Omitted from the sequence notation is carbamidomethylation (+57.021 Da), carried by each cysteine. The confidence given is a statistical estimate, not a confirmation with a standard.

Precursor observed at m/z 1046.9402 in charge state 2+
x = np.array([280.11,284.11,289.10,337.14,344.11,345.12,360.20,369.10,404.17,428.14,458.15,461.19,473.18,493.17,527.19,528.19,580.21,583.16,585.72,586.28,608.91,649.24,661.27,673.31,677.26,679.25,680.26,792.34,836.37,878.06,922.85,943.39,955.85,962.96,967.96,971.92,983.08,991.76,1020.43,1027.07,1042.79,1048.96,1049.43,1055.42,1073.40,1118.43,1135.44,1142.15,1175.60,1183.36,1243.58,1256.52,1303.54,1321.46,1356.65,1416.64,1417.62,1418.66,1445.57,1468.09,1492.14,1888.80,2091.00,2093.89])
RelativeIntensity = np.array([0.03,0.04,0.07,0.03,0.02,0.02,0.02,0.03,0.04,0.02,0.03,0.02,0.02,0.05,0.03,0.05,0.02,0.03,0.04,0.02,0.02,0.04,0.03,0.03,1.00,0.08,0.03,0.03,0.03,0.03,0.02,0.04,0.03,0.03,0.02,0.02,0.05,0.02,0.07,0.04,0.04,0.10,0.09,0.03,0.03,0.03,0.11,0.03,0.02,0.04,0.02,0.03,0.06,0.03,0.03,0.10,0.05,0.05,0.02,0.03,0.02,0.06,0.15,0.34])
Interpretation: SSCQADGKWDPAIPSCQAD
Reliability: probable
Calculated mass: 2091.8626 Da
Precursor error: +1.5 ppm
Intensity explained: 45%
Backbone bonds with an ion: 8 of 18
Protein's organism: Mus musculus
Residues the ladder does not order: S1-D6, G7-W9, P11-A12, C16-Q17, A18-D19
Fragment assignments: y4 = 493.17, y5 +S = 580.21, y6 +P = 677.26, b6 = 649.24, b9 +GKW = 1020.43, b10 +D = 1135.44, b12 +PA = 1303.54, b13 +I = 1416.64, b17 = 1888.80, b10-NH3 = 1118.43, b15-NH3 2+ = 792.34, b18-NH3 2+ = 971.92, int(CQ) = 289.10, int(PSC) = 345.12, int(PSCQ) = 473.18

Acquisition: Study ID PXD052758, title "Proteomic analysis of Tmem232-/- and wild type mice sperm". The biological material was derived from Mus musculus. Sample details: material: sperm from caudal epididymis; time: 8 weeks old; multiplexed genotypes: Tmem232 knockout and wild type. Protease used: trypsin. Instrument of acquisition: timsTOF Pro. Multiply charged fragments may be listed at their singly charged m/z, since the data were charge-deconvoluted.